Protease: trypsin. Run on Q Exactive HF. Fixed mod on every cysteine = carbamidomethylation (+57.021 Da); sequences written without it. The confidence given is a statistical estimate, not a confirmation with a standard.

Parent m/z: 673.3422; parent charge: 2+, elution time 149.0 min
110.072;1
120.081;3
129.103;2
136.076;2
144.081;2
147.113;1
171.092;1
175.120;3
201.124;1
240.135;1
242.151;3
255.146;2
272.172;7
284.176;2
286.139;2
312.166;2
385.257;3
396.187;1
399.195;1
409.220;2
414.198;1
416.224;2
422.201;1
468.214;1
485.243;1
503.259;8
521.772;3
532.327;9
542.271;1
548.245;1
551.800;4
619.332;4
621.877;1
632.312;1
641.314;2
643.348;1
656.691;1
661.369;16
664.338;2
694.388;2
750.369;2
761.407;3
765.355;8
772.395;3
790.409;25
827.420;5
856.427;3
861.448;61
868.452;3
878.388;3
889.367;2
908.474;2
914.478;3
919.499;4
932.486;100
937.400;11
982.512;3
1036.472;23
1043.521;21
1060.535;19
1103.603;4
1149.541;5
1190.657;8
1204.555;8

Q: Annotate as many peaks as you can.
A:
- 175.120: y1
- 272.172: y2
- 385.257: y3
- 532.327: y4
- 661.369: y5
- 790.409: y6
- 861.448: y7
- 932.486: y8
- 1060.535: y9
- 286.139: b3
- 414.198: b4
- 485.243: b5
- 255.146: y2-17
- 772.395: y6-18
- 914.478: y8-18
- 1043.521: y9-17
- 521.772: y9-18^2
- 396.187: b4-18
- 468.214: b5-17
- 664.338: prec-18^2
- 242.151: int. LQ
- 120.081: immonium F

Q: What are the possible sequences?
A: GDLQAAEEFLPR
Posterior probability: 99%

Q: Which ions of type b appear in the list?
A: b3, b4 and b5.

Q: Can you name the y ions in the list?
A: y1, y2, y3, y4, y5, y6, y7, y8 and y9.